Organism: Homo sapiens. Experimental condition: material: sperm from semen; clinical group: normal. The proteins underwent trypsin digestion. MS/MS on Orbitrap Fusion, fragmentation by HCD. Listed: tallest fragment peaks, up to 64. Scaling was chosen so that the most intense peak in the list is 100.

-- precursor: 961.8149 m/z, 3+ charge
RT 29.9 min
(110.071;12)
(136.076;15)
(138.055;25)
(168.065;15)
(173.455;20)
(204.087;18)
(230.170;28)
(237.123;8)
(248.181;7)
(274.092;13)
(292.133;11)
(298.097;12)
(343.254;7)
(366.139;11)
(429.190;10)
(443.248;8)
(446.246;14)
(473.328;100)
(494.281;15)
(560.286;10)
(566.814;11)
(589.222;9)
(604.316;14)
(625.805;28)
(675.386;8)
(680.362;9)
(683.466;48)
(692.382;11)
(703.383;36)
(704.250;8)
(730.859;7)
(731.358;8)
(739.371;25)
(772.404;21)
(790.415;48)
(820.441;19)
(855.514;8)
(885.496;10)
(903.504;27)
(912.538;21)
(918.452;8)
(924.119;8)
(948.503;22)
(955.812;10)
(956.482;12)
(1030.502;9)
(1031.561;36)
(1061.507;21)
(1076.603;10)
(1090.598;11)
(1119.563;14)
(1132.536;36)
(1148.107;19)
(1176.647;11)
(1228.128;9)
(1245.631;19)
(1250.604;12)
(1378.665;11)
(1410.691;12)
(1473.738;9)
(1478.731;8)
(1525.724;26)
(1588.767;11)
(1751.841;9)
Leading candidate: (+229.16)-TDTGVSLQTYDDLLAK(+229.16)DC(+57.02)HC(+57.02)I
Chance of being right: 99%
Also possible: none found
Modifications: a TMT 6/10/11-plex tag on the N-terminus, a TMT 6/10/11-plex tag on K16, carbamidomethylation on C18 and carbamidomethylation on C20; Elemental formula: C117[13C]8H201N29[15N]2O42S2; Calculated mass: 2882.4196 Da; Bonds covered: 17 of 20; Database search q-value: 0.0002; From protein: Growth/differentiation factor 15 (GDF15, Q99988); Residues: 288-308; Taxon: Homo sapiens
Explained peaks:
292.13,y2
429.19,y3
589.22,y4
704.25,y5
1061.51,y6
1132.54,y7
1245.63,y8
1473.74,y10
1588.77,y11
1751.84,y12
446.25,b2
604.32,b4
703.38,b5
790.42,b6
903.50,b7
1031.56,b8
1410.69,b11
1525.72,b12
1090.60,b16^2+
1148.11,b17^2+
1228.13,b18^2+
772.40,b6-H2O
885.50,b7-H2O
675.39,a5
955.81,parent-H2O^3+
298.10,internal-C(+57.02)H
110.07,H immonium
136.08,Y immonium
230.17,whole tag